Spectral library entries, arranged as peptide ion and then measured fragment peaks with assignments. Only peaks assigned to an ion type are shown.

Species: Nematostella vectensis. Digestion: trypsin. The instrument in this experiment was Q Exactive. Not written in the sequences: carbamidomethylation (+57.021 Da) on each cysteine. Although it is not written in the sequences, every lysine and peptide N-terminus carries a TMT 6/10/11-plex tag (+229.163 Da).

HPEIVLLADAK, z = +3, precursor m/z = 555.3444
[110.071,15] [immonium H]
[157.133,31] [int(LA-CO)]
[159.076,15] [int(AD-CO)]
[185.128,22] [int(LA)]
[185.164,33] [int(IV-CO)]
[187.071,16] [int(AD)]
[199.180,44] [int(LL-CO)]
[213.159,25] [int(IV)]
[227.102,35] [int(PE)]
[227.174,29] [int(LL)]
[230.169,140] [cleaved tag]
[300.154,15] [int(LAD)]
[339.233,31] [a1]
[340.185,43] [int(PEI)]
[344.702,13] [b4-H2O++]
[367.228,272] [b1]
[376.274,180] [y1]
[439.254,15] [int(PEIV)]
[447.311,406] [y2]
[544.328,12] [y3-H2O]
[562.338,318] [y3]
[565.328,139] [a3]
[593.322,715] [b3]
[615.365,15] [y4-H2O]
[633.374,330] [y4]
[678.411,214] [a4]
[706.406,999] [b4]
[746.458,135] [y5]
[777.479,148] [a5]
[805.474,649] [b5]
[859.541,42] [y6]
[890.562,12] [a6]
[918.558,145] [b6]
ID confidence: 99%

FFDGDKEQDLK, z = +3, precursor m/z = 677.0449
[120.081,54] [immonium F]
[230.169,999] [cleaved tag]
[349.242,111] [a1]
[376.274,238] [y1]
[377.237,224] [b1]
[489.358,560] [y2]
[524.305,78] [b2]
[604.385,79] [y3]
[639.331,495] [b3]
[730.390,84] [int(DKEQ)]
[732.442,89] [y4]
[811.378,283] [b5]
[1218.740,530] [y6]
[1297.677,105] [b7]
[1390.787,475] [y8]
[1425.736,62] [b8]
[1505.813,70] [y9]
[1540.761,457] [b9]
[1652.881,157] [y10]
ID confidence: 99%

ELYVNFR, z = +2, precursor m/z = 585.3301
[112.087,139] [immonium R-NH3]
[120.081,999] [immonium F]
[136.075,309] [immonium Y]
[158.092,180] [y1-NH3]
[175.118,661] [y1]
[230.169,674] [cleaved tag]
[262.117,63] [int(NF)]
[305.160,139] [y2-NH3]
[331.217,123] [a1]
[359.211,273] [b1]
[419.203,98] [y3-NH3]
[472.295,315] [b2]
[635.358,575] [b3]
[698.359,99] [y5]
[734.426,270] [b4]
[811.442,263] [y6]
[848.469,215] [b5]
ID confidence: 99%

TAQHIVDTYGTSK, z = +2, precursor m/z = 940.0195
[110.071,114] [immonium H]
[230.169,999] [cleaved tag]
[251.149,74] [int(HI)]
[303.222,96] [a1]
[331.216,284] [b1]
[374.259,96] [a2]
[376.274,302] [y1]
[402.254,389] [b2]
[463.306,282] [y2]
[502.317,172] [a3]
[530.312,730] [b3]
[564.354,149] [y3]
[621.374,413] [y4]
[639.375,310] [a4]
[667.370,993] [b4]
[752.460,150] [a5]
[780.454,567] [b5]
[784.437,245] [y5]
[879.521,256] [b6]
[885.484,719] [y6]
[994.548,580] [b7]
[1000.510,433] [y7]
[1099.579,740] [y8]
[1212.662,357] [y9]
[1349.721,270] [y10]
ID confidence: 99%

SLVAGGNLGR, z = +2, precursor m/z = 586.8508
[112.087,285] [immonium R-NH3]
[158.092,391] [y1-NH3]
[175.118,880] [y1]
[215.113,250] [y2-NH3]
[229.092,127] [int(GGN)]
[230.169,999] [cleaved tag]
[232.139,126] [y2]
[289.206,228] [a1]
[300.129,93] [int(AGGN)]
[317.201,699] [b1]
[328.197,120] [y3-NH3]
[345.223,93] [y3]
[402.290,231] [a2]
[412.274,67] [b2-H2O]
[430.285,633] [b2]
[442.239,115] [y4-NH3]
[501.358,144] [a3]
[529.353,651] [b3]
[573.308,243] [y6]
[600.389,487] [b4]
[627.318,72] [y7-NH3]
[644.344,528] [y7]
[657.411,199] [b5]
[714.432,394] [b6]
[743.413,471] [y8]
[800.479,182] [a7]
[828.474,827] [b7]
[856.497,348] [y9]
[941.558,136] [b8]
ID confidence: 99%